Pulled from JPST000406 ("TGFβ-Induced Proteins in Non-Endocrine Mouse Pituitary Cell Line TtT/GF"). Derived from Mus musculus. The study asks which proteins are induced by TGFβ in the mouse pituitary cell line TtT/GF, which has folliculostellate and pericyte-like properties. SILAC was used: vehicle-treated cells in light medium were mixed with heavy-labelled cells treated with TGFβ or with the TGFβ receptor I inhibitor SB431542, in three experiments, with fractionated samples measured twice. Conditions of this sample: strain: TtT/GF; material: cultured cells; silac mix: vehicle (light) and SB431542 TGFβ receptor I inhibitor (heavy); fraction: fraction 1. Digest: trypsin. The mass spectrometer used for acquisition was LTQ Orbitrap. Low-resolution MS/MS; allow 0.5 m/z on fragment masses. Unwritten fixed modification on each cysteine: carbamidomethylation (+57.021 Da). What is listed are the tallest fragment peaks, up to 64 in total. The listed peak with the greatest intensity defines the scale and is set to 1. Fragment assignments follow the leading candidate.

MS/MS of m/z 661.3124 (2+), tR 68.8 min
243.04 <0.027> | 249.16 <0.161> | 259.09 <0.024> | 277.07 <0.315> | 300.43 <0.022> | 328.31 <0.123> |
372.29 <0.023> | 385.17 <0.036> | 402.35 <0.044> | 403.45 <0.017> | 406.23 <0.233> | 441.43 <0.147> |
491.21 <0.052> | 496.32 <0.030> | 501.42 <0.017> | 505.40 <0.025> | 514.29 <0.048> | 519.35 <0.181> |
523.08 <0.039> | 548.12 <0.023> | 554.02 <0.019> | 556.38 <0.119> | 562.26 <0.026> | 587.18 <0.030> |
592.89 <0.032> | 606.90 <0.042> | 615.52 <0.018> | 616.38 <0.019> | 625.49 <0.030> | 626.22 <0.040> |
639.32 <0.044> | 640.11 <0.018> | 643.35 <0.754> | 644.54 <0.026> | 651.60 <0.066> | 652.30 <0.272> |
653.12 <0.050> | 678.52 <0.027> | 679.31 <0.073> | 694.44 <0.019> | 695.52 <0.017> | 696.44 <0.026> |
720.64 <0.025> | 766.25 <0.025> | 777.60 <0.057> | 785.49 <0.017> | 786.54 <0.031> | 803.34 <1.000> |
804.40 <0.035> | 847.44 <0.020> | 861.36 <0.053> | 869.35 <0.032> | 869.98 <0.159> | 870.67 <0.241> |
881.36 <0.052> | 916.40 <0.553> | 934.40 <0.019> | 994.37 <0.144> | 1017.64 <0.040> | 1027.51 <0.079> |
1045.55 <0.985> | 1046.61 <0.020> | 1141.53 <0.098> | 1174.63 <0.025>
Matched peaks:
328.31 y2 +FR(+6)
441.43 y3 +L
556.38 y4 +D
643.35 y5 +S
803.34 y6 +C
402.35 y6²⁺
916.40 y7 +L
1045.55 y8 +E
1174.63 y9 +E
277.07 b2 +FE
406.23 b3 +E
519.35 b4 +L
679.31 b5 +C
766.25 b6 +S
881.36 b7 +D
994.37 b8 +L
1141.53 b9 +F
625.49 y5-H2O
785.49 y6-H2O
1027.51 y8-H2O
259.09 b2-H2O
249.16 a2
491.21 a4
652.30 p-H2O²⁺
644.54 y5 13C
804.40 y6 13C
1046.61 y8 13C
Proposed peptide: FEELCSDLFR(+6)
Conf.: 0.99
Formula: C52[13C]6H86N14O19S | Monoisotopic mass: 1320.6116 Da | Precursor mass error: -1.0 ppm | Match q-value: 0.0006 | Observed mass: 1320.610 Da